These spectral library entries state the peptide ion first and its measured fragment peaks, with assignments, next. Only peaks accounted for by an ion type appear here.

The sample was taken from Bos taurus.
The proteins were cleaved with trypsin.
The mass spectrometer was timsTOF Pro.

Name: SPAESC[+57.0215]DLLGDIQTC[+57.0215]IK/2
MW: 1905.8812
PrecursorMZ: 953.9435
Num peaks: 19
288.115 3 int(AES)
342.202 3 int(DLL)
385.166 4 b4
390.140 3 int(QTC[+57.0215])
454.184 2 b5-H2O
472.204 2 b5
476.174 1 int(SC[+57.0215]DL)
521.273 2 y4
614.225 3 b6-H2O
747.254 9 b7
762.415 7 y6
916.448 2 y8-H2O
934.454 16 y8
1047.542 2 y9
1048.544 2 y9 isotope
1127.462 1 b11-H2O
1160.625 5 y10
1275.657 2 y11
1906.875 100 parent
Est. probability: 0.99

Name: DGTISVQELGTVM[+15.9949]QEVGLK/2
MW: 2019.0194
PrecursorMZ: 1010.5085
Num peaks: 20
555.268 45 b6-H2O
573.283 14 b6
595.816 11 y11^2
673.386 19 y6
803.388 17 y7-NH3
812.378 25 b8-H2O
817.421 19 y15^2
820.412 57 y7
830.374 13 b8
919.482 36 y8
943.464 43 b9
1000.488 18 b10
1001.509 13 parent-H2O^2
1002.007 18 parent-NH3^2
1003.513 79 y9-NH3
1077.551 100 y10
1101.532 14 b11
1190.645 13 y11
1319.696 20 y12
1447.716 69 y13
Est. probability: 0.99

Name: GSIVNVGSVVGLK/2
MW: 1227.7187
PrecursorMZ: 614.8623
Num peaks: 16
258.143 7 b3
317.215 4 y3
329.214 5 a4
357.210 10 b4
358.167 5 int(NVGS)
416.287 11 y4
471.253 5 b5
552.306 9 b6-H2O
570.317 9 b6
584.364 5 y6-H2O
659.402 68 y7
758.466 20 y8
854.492 8 y9-H2O
872.512 100 y9
912.500 4 b10
971.580 57 y10
Est. probability: 0.99